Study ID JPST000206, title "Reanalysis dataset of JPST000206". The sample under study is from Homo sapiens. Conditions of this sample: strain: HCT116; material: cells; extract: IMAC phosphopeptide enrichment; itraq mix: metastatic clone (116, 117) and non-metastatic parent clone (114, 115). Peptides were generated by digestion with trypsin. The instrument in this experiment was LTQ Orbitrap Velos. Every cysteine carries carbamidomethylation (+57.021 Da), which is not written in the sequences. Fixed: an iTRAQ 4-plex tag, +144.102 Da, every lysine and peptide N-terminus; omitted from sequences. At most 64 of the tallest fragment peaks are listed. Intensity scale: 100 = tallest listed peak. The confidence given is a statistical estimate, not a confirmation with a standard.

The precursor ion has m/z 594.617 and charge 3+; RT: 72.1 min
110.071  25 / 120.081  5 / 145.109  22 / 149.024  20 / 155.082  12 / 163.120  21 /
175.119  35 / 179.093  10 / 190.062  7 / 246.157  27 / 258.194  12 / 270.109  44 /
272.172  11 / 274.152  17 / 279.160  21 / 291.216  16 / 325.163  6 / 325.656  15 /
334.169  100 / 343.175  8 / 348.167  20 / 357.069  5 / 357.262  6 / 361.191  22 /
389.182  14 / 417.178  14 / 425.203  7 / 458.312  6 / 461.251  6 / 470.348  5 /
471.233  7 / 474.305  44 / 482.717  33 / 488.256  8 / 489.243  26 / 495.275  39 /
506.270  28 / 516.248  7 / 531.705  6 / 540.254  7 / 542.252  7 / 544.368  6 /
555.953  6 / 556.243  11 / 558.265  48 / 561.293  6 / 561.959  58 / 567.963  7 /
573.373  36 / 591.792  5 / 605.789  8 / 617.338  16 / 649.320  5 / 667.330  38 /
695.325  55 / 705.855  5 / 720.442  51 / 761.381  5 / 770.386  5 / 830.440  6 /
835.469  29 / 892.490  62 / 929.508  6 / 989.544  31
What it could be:
- ESQS[+79.9663]HPGDFVLSVR: 0.99
Mods: phosphorylation on S4
Calculated monoisotopic mass: 1780.8267 Da
Matched intensity: 62%
Bonds covered: 9 of 13
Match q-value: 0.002
From protein: Tyrosine-protein phosphatase non-receptor type 11 (PTPN11, Q06124)
Measured neutral mass: 1780.829 Da
Residues whose order the peaks leave open: S2-Q3, S4-H5, L11-V13
Annotation: 110.071 is immonium H | 120.081 is immonium F | 145.109 is intact tag | 155.082 is int(PG) | 175.119 is y(1) | 246.157 is a(1) | 270.109 is int(PGD) | 274.152 is b(1) | 343.175 is b(2)-H2O | 348.167 is b(5)-H3PO4++ | 417.178 is int(PGDF) | 425.203 is b(7)-H3PO4++ | 461.251 is a(3) | 471.233 is b(3)-H2O | 474.305 is y(4) | 482.717 is b(8)-H3PO4++ | 489.243 is b(3) | 495.275 is y(9)++ | 516.248 is int(PGDFV) | 531.705 is b(8)++ | 558.265 is b(4)-H3PO4 | 561.959 is p-H3PO4+++ | 573.373 is y(5) | 605.789 is b(10)-H3PO4++ | 695.325 is b(5)-H3PO4 | 720.442 is y(6) | 835.469 is y(7) | 892.490 is y(8) | 989.544 is y(9)